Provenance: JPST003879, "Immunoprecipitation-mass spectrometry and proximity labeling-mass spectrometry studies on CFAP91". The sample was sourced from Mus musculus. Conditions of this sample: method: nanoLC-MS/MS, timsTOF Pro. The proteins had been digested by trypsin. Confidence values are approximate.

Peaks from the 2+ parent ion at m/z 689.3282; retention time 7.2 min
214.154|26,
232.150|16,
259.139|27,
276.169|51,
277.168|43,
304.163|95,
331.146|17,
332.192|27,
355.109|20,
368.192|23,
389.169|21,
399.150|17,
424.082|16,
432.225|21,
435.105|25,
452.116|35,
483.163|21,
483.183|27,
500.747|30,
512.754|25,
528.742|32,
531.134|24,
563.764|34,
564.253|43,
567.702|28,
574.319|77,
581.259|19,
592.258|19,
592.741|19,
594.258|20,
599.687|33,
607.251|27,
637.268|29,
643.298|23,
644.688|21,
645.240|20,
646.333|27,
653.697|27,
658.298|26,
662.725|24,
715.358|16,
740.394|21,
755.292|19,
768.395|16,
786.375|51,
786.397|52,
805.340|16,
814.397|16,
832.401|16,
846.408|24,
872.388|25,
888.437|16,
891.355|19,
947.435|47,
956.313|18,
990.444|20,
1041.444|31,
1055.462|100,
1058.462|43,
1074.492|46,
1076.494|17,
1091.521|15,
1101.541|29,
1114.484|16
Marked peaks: 574.319 is y5+ | 786.397 is y7+ | 1074.492 is y9+ | 304.163 is b2+ | 432.225 is b3+ | 592.258 is b4+ | 768.395 is y7-H2O+ | 528.742 is y9-H2O++ | 276.169 is a2+ | 399.150 is internal-PDGE
What it could be:
  [Carbamidomethyl]-FVQC[Carbamidomethyl]PDGELQK | 0.40
Neutral mass: 1376.642 Da